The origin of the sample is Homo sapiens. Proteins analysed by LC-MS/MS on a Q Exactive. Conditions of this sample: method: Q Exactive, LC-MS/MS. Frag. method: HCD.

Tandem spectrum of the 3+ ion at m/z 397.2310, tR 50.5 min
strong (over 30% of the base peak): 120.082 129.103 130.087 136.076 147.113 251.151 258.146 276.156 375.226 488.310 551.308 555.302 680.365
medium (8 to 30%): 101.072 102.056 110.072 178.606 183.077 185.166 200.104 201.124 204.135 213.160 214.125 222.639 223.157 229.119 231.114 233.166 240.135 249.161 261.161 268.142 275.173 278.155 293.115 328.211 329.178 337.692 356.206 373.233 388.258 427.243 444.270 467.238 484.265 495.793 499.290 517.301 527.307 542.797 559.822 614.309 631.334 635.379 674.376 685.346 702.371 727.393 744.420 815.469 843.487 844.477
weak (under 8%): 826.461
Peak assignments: 147.11 -> y1 +K; 276.16 -> y2 +E; 375.23 -> y3 +V; 488.31 -> y4 +L; 635.38 -> y5 +F; 495.79 -> y8 2+ +RAQ; 559.82 -> y9 2+ +Q; 200.10 -> b2 +AQ; 356.21 -> b3 +R; 178.61 -> b3 2+; 427.24 -> b4 +A; 214.13 -> b4 2+; 555.30 -> b5 +Q; 278.16 -> b5 2+; 702.37 -> b6 +F; 129.10 -> y1-H2O; 130.09 -> y1-NH3; 258.15 -> y2-H2O; 551.31 -> y9-NH3 2+; 183.08 -> b2-NH3; 685.35 -> b6-NH3; 328.21 -> a3; 527.31 -> a5; 674.38 -> a6; 185.17 -> int LV-CO; 201.12 -> int VE-CO; 213.16 -> int LV; 229.12 -> int VE; 233.17 -> int FL-CO; 261.16 -> int FL; 484.27 -> int QRAQ; 101.07 -> Q immonium; 102.06 -> E immonium; 120.08 -> F immonium
Putative peptide: AQRAQFLVEK, 99%
Modifications: none | Calculated mass: 1188.6615 Da | Cleavages seen: 9 of 9 | Protein match: Prohibitin-2 (PHB2, Q99623) | Residues: 207-216 | Species: Homo sapiens | Precursor neutral mass: 1188.671 Da | Residues the ladder does not order: none